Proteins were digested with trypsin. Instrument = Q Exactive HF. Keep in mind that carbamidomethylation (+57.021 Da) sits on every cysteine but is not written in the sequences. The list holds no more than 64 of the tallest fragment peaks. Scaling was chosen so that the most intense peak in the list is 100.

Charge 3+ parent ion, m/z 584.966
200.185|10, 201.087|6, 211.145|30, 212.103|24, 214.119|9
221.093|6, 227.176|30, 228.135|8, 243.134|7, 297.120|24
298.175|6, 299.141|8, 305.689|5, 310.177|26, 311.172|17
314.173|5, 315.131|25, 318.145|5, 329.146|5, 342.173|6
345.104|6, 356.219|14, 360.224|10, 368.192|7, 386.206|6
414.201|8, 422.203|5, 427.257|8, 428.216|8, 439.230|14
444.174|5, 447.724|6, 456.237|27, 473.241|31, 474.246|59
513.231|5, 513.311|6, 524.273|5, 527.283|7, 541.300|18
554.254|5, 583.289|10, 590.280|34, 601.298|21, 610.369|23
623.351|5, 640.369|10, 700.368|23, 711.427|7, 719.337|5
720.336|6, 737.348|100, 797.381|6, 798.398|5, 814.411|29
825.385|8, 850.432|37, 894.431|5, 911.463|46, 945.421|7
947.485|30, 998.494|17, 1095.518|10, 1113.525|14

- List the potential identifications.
  LIEANVDSPNVQYYK (99%)

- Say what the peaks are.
  227.18 b2
297.12 EAN-H2O internal
310.18 y2
311.17 PNV internal
314.17 IEA internal
315.13 EAN internal
329.15 NVD internal
342.17 y5-NH3(2+)
356.22 b3
414.20 EANV internal
427.26 b4
428.22 IEAN internal
439.23 PNVQ internal
447.72 y7-NH3(2+)
456.24 y7(2+)
473.24 y3
524.27 b5-NH3
541.30 b5
583.29 y4-H2O
601.30 y4
640.37 b6
700.37 y5
797.38 y6-NH3
814.41 y6
894.43 y7-NH3
911.46 y7
998.49 y8
1095.52 y9-H2O
1113.53 y9

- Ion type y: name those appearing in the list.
  y2, y3, y4, y5, y6, y7, y8 and y9.